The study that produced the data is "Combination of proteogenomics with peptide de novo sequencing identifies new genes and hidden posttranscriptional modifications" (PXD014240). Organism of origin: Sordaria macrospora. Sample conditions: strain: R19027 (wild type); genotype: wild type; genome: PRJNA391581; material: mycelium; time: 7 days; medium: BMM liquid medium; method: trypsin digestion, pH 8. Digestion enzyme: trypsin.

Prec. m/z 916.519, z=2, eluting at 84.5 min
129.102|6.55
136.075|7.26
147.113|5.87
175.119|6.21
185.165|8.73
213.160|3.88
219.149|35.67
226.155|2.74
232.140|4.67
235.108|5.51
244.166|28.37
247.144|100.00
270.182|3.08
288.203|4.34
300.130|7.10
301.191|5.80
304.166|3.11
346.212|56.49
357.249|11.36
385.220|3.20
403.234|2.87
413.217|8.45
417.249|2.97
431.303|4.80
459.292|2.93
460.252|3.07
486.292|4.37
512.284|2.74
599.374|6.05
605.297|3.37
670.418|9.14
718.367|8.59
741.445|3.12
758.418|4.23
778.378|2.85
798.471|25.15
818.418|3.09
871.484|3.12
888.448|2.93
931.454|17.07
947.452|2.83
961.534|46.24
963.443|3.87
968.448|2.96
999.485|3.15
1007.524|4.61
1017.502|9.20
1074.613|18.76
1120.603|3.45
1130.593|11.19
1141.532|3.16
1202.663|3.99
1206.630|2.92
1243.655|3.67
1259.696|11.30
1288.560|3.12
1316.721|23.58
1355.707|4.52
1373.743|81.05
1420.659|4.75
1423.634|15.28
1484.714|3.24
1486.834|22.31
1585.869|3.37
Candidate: VFVIGGGQIYGAALELPK [secure]
Elemental formula: C87H138N20O23; Share of listed intensity explained: 76%; Source protein: Dihydrofolate reductase (SMACR_00145, A0A8S8ZHK4)
Fragment assignments: 247.14 [b2], 1373.74 [y14], 346.21 [b3], 961.53 [y9], 219.15 [a2], 244.17 [y2], 798.47 [y8], 1316.72 [y13], 1486.83 [y15], 1074.61 [y10], 357.25 [y3], 1259.70 [y12], 670.42 [y6], 185.17 [int(VI-CO)], 136.08 [immonium Y], 300.13 [int(GGGQ)], 129.10 [y1-H2O], 599.37 [y5], 147.11 [y1], 431.30 [a4], 486.29 [y4], 758.42 [b8], 1202.66 [y11], 213.16 [int(VI)], 741.45 [y7], 270.18 [int(VIG)], 417.25 [int(FVIG)], 459.29 [b4], 226.16 [y2-H2O]
Another precursor seems to contribute: AYLPVM[+15.9949]ESFGFNGDLR/2 at m/z 916.44, with 175.12 [y1], 235.11 [b2], 288.20 [y2], 460.25 [y4], 778.38 [y7], 1141.53 [y10], 1288.56 [y11]